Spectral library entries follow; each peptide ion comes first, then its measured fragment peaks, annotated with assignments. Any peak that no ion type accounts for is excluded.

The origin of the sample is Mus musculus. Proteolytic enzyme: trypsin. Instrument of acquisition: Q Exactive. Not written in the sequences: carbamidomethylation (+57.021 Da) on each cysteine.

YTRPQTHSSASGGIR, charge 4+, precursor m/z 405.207
136.076 (I=100) "Y immonium"
175.119 (I=95) "y1"
288.203 (I=29) "y2"
327.165 (I=6) "PQT internal"
345.224 (I=21) "y3"
402.245 (I=45) "y4"
442.724 (I=10) "b7²⁺"
477.235 (I=22) "b8-H2O²⁺"
486.238 (I=6) "b8²⁺"
489.279 (I=28) "y5"
501.245 (I=6) "b4-NH3"
518.277 (I=36) "b4"
520.746 (I=11) "b9-H2O²⁺"
Assignment confidence: 99%

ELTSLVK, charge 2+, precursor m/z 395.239
129.101 (I=76) "y1-H2O"
130.086 (I=54) "y1-NH3"
147.112 (I=87) "y1"
215.138 (I=67) "a2"
225.124 (I=13) "b2-H2O"
243.134 (I=10) "b2"
246.181 (I=63) "y2"
284.160 (I=46) "LTS-H2O internal"
302.171 (I=33) "LTS internal"
326.170 (I=11) "b3-H2O"
359.266 (I=33) "y3"
446.295 (I=81) "y4"
547.344 (I=100) "y5"
Assignment confidence: 99%

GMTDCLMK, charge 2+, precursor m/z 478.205
130.085 (I=27) "y1-NH3"
133.042 (I=21) "C(cam) immonium"
147.112 (I=34) "y1"
161.074 (I=67) "a2"
189.070 (I=30) "b2"
199.071 (I=4) "TD-H2O internal"
217.081 (I=5) "TD internal"
246.126 (I=17) "CL-CO internal"
260.140 (I=5) "y2-H2O"
274.122 (I=8) "CL internal"
276.063 (I=7) "DC internal"
278.152 (I=46) "y2"
377.111 (I=37) "TDC internal"
389.151 (I=8) "DCL internal"
391.233 (I=13) "y3"
490.195 (I=18) "TDCL internal"
534.247 (I=5) "y4-NH3"
551.267 (I=48) "y4"
660.245 (I=9) "b6-H2O"
666.298 (I=36) "y5"
767.340 (I=100) "y6"
Assignment confidence: 99%

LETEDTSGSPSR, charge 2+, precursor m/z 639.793
175.119 (I=16) "y1"
185.092 (I=4) "SP internal"
203.103 (I=17) "ET-CO internal"
213.086 (I=7) "ET-H2O internal"
215.139 (I=65) "a2"
231.096 (I=16) "ET internal"
243.133 (I=44) "b2"
326.173 (I=5) "b3-H2O"
344.181 (I=5) "b3"
346.126 (I=6) "TED internal"
359.204 (I=17) "y3"
446.232 (I=6) "y4"
503.258 (I=26) "y5"
590.294 (I=60) "y6"
691.338 (I=70) "y7"
806.362 (I=73) "y8"
935.410 (I=34) "y9"
1036.452 (I=100) "y10"
Assignment confidence: 99%